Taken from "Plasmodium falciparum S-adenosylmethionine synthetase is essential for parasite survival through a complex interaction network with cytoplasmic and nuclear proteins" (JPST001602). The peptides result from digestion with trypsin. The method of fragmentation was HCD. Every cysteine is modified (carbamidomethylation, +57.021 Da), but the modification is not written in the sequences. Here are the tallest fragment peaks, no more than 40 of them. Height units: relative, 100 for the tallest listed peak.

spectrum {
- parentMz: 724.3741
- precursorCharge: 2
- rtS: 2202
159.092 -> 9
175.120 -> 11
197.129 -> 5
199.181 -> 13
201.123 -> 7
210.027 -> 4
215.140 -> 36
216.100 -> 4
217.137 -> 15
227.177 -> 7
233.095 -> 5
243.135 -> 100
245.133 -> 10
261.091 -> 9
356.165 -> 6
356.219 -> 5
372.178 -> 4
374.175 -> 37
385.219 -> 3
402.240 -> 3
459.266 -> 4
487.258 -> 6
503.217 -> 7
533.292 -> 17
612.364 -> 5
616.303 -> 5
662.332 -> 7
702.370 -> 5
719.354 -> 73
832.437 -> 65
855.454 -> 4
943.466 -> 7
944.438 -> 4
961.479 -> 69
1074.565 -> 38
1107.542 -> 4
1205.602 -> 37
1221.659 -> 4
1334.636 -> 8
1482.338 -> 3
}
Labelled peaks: {"y1": 175.120, "y4": 533.292, "y5": 662.332, "y6": 719.354, "y7": 832.437, "y8": 961.479, "y9": 1074.565, "y10": 1205.602, "y11": 1334.636, "b2": 243.135, "b3": 374.175, "b4": 487.258, "b5": 616.303, "y3-NH3": 385.219, "y8-H2O": 943.466, "b3-H2O": 356.165, "a2": 215.140, "a4": 459.266, "int(ML-CO)": 217.137, "int(EM-CO)": 233.095, "int(ML)": 245.133, "int(EM)": 261.091, "int(LEL)": 356.219, "int(EMLE)": 503.217}
Assignment: IEMLELGEMNIR (confidence 99%)
PTMs: none; Molecular formula: C61H106N16O20S2; Mass error: +8.7 ppm; Backbone bonds with an ion: 9 of 11; Neutral mass: 1446.734 Da; Order taken from the database: M9-I11